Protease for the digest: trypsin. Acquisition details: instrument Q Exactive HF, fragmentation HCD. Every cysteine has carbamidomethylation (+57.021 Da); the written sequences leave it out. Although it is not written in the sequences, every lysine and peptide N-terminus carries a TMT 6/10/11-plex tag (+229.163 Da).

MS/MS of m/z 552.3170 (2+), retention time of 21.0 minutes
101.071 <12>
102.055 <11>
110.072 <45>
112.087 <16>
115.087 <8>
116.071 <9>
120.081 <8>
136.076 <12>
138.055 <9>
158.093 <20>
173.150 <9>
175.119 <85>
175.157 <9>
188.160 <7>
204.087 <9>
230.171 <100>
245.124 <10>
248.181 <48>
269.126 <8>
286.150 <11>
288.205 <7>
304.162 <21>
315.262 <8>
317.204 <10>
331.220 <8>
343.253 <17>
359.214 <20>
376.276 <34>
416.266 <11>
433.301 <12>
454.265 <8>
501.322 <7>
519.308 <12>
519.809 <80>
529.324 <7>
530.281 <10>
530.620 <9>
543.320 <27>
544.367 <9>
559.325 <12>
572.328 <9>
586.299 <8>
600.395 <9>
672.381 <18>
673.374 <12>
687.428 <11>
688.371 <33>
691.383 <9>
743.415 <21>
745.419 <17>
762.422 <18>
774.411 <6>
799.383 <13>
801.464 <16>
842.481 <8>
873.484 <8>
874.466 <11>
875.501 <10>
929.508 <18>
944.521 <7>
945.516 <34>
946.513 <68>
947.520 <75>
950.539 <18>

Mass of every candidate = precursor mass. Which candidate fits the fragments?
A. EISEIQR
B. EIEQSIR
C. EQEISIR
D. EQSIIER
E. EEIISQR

Final answer: A, EISEIQR.

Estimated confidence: 90%
Annotation:
- y1, 175.119
- y3, 416.266
- y6, 745.419
- b1, 359.214
- b3, 559.325
- b4, 688.371
- b5, 801.464
- b6, 929.508
- y1-NH3, 158.093
- y2-NH3, 286.150
- a1, 331.220
- parent-H2O 2+, 543.320
- imm. Q, 101.071
- imm. E, 102.055
- imm. R-NH3, 112.087
- intact tag, 230.171